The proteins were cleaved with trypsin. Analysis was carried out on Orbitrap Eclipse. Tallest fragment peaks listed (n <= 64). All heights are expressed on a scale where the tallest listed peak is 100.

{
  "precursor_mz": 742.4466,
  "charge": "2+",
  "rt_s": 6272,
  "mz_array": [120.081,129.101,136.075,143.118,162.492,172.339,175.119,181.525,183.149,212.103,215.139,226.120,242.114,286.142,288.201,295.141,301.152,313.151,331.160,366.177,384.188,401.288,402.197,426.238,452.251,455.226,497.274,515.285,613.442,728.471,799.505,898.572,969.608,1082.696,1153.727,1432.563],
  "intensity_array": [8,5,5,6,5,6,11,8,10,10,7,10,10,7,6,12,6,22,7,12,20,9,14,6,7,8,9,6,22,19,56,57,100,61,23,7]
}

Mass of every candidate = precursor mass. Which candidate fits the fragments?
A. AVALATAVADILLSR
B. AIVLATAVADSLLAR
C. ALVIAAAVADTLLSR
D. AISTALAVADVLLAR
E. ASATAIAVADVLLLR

E: ASATAIAVADVLLLR. Number of matched b and y ions: 1 for A, 1 for B, 1 for C, 1 for D and 13 for E.

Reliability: secure, 99%
Marked peaks: 175.119: y1; 212.103: b3-H2O; 286.142: int. VAD; 288.201: y2; 313.151: b4-H2O; 331.160: b4; 384.188: b5-H2O; 401.288: y3; 402.197: b5; 497.274: b6-H2O; 515.285: b6; 613.442: y5; 728.471: y6; 799.505: y7; 898.572: y8; 969.608: y9; 1082.696: y10; 1153.727: y11